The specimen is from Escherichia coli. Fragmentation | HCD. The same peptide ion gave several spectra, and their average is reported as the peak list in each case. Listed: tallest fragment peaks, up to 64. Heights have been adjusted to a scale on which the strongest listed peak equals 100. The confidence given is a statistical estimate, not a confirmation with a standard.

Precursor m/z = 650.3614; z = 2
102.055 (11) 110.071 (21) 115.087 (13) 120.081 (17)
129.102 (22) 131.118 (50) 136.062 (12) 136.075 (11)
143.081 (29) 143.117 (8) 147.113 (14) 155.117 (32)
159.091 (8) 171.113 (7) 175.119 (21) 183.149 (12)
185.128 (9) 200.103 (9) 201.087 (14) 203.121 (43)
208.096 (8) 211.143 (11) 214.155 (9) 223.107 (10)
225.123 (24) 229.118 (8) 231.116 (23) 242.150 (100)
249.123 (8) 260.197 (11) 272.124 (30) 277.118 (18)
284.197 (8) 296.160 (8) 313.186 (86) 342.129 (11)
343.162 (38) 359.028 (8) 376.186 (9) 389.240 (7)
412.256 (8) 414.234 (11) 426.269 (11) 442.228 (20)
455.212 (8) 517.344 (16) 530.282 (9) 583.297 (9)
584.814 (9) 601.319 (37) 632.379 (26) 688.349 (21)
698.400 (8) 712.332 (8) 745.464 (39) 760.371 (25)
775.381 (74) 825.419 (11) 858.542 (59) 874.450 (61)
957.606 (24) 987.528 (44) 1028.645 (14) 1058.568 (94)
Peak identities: 102.055 is imm(E) | 129.102 is y1-H2O | 147.113 is y1 | 185.128 is internal AL | 200.103 is internal QA | 214.155 is a2 | 225.123 is b2-NH3 | 242.150 is b2 | 260.197 is y2 | 272.124 is internal SSP | 284.197 is internal ALV | 296.160 is b3-NH3 | 313.186 is b3 | 342.129 is internal PDE | 389.240 is y3 | 412.256 is internal QALV | 426.269 is b4 | 455.212 is internal PDEI | 584.814 is y11-H2O^2 | 601.319 is y5 | 688.349 is y6 | 775.381 is y7 | 874.450 is y8 | 987.528 is y9 | 1058.568 is y10
Best match: LQALVSSPDEIK
How sure: high
Modifications: none | Formula: C57H98N14O20 | Calculated mass: 1298.7082 Da | Explained intensity: 50% | Bond coverage: 9 of 11 | Order taken from the database: L1-Q2, P8-D9